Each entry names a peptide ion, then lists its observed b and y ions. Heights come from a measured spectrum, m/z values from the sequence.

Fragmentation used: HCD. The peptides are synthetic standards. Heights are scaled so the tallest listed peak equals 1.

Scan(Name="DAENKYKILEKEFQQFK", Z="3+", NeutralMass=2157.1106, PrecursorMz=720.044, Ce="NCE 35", ms2=[
    (147.113,1.000,"y1"),
    (187.071,0.459,"b2"),
    (294.181,0.346,"y2"),
    (316.114,0.204,"b3"),
    (422.240,0.110,"y3"),
    (425.209,0.040,"b7^2"),
    (430.157,0.066,"b4"),
    (477.756,0.191,"y7^2"),
    (481.751,0.080,"b8^2"),
    (538.293,0.053,"b9^2"),
    (550.298,0.116,"y4"),
    (558.252,0.087,"b5"),
    (598.819,0.125,"y9^2"),
    (655.361,0.093,"y10^2"),
    (697.367,0.279,"y5"),
    (719.409,0.104,"y11^2"),
    (721.315,0.155,"b6"),
    (800.940,0.075,"y12^2"),
    (826.409,0.350,"y6"),
    (849.410,0.079,"b7"),
    (922.009,0.066,"y14^2"),
    (954.504,0.179,"y7"),
    (962.494,0.088,"b8"),
    (1083.547,0.133,"y8"),
    (1196.631,0.115,"y9")
])

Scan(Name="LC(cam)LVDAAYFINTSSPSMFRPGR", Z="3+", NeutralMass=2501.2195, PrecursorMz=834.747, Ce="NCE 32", ms2=[
    (175.119,0.045,"y1"),
    (232.140,0.014,"y2"),
    (274.122,0.880,"b2"),
    (329.193,0.148,"y3"),
    (387.206,0.277,"b3"),
    (474.248,0.017,"y8^2"),
    (486.274,0.028,"b4"),
    (517.764,0.021,"y9^2"),
    (561.280,0.031,"y10^2"),
    (611.803,0.045,"y11^2"),
    (668.825,0.094,"y12^2"),
    (725.367,0.122,"y13^2"),
    (798.901,0.244,"y14^2"),
    (880.433,0.382,"y15^2"),
    (915.951,0.380,"y16^2"),
    (947.488,0.060,"y8"),
    (951.470,0.726,"y17^2"),
    (1008.983,1.000,"y18^2"),
    (1034.520,0.030,"y9"),
    (1058.518,0.800,"y19^2"),
    (1115.060,0.919,"y20^2"),
    (1121.552,0.029,"y10"),
    (1195.075,0.112,"y21^2"),
    (1222.600,0.020,"y11"),
    (1336.643,0.034,"y12"),
    (1449.727,0.021,"y13")
])

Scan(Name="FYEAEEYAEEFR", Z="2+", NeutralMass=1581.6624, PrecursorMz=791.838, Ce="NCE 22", ms2=[
    (175.119,0.109,"y1"),
    (311.139,0.720,"b2"),
    (322.187,0.217,"y2"),
    (440.182,0.507,"b3"),
    (451.230,0.192,"y3"),
    (511.219,0.288,"b4"),
    (580.273,0.298,"y4"),
    (636.773,0.121,"y10^2"),
    (640.261,0.211,"b5"),
    (651.310,0.471,"y5"),
    (718.304,0.208,"y11^2"),
    (769.304,0.243,"b6"),
    (814.373,0.587,"y6"),
    (932.367,0.175,"b7"),
    (943.416,0.626,"y7"),
    (1003.404,0.144,"b8"),
    (1072.458,0.584,"y8"),
    (1132.447,0.074,"b9"),
    (1143.495,0.760,"y9"),
    (1261.490,0.055,"b10"),
    (1272.538,1.000,"y10")
])

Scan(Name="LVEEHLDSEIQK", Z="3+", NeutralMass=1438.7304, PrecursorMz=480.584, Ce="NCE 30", ms2=[
    (147.113,0.397,"y1"),
    (213.160,0.253,"b2"),
    (275.171,0.131,"y2"),
    (342.202,0.026,"b3"),
    (388.255,0.088,"y3"),
    (485.254,0.583,"y8^2"),
    (517.298,0.025,"y4"),
    (549.775,0.222,"y9^2"),
    (604.330,0.174,"y5"),
    (608.304,0.076,"b5"),
    (614.296,0.877,"y10^2"),
    (663.830,1.000,"y11^2"),
    (719.357,0.314,"y6"),
    (832.441,0.268,"y7"),
    (969.500,0.078,"y8"),
    (1052.490,0.120,"b9")
])

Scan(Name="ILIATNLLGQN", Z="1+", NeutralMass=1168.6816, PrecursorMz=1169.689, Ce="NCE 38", ms2=[
    (133.061,0.020,"y1"),
    (227.175,1.000,"b2"),
    (261.119,0.041,"y2"),
    (318.141,0.040,"y3"),
    (340.259,0.311,"b3"),
    (411.297,0.104,"b4"),
    (431.225,0.029,"y4"),
    (512.344,0.037,"b5"),
    (544.309,0.007,"y5"),
    (626.387,0.156,"b6"),
    (739.471,0.069,"b7")
])

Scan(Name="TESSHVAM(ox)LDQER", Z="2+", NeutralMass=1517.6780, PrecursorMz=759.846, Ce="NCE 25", ms2=[
    (175.119,0.125,"y1"),
    (231.098,0.105,"b2"),
    (304.162,0.068,"y2"),
    (318.130,0.023,"b3"),
    (405.162,0.019,"b4"),
    (432.220,0.385,"y3"),
    (542.221,0.360,"b5"),
    (547.247,0.151,"y4"),
    (557.769,0.323,"y9^2"),
    (601.285,0.210,"y10^2"),
    (641.289,0.815,"b6"),
    (644.801,0.834,"y11^2"),
    (660.331,0.169,"y5"),
    (709.322,0.053,"y12^2"),
    (712.326,0.219,"b7"),
    (807.367,0.219,"y6"),
    (859.361,0.121,"b8"),
    (878.404,1.000,"y7"),
    (972.445,0.078,"b9"),
    (977.472,0.497,"y8"),
    (1087.472,0.213,"b10"),
    (1114.531,0.110,"y9"),
    (1215.531,0.021,"b11"),
    (1288.595,0.071,"y11"),
    (1344.574,0.073,"b12")
])